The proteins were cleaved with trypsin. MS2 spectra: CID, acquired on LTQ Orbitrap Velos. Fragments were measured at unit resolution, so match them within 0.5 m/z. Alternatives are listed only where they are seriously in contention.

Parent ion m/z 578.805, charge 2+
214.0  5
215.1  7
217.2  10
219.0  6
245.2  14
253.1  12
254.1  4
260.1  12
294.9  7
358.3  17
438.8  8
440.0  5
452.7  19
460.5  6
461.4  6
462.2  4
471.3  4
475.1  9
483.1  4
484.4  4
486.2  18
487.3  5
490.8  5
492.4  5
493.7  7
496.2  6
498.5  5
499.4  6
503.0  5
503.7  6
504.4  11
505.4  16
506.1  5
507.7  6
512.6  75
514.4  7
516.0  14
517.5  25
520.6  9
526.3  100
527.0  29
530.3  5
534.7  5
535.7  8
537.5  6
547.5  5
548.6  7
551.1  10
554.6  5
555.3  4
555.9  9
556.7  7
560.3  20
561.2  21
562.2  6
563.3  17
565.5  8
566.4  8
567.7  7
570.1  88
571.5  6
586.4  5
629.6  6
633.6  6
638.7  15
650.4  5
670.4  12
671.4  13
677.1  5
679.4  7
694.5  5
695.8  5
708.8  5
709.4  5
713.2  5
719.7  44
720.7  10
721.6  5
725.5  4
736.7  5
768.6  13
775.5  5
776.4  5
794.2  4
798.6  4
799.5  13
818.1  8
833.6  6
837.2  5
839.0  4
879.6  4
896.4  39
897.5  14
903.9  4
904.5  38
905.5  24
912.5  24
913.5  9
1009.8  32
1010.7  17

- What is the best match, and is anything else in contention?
  PFLKPSYAFS (confidence 99%)

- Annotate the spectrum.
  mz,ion
217.2,a2
245.2,b2
253.1,y2
358.3,b3
526.3,b9++
570.1,parent-H2O++
670.4,b6
671.4,y6
799.5,y7
833.6,b7
904.5,b8
905.5,b8 isotope
912.5,y8
913.5,y8 isotope

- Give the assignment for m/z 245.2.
  m/z 245.2 corresponds to b2, i.e. the first 2 residues (PF), charge 1+.

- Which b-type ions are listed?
  b2, b3, b6, b7, b8 and b9.

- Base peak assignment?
  The peak at m/z 526.3 is assigned to b9++, which represents the first 9 residues (PFLKPSYAF), charge 2+.

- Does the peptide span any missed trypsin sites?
  None were missed.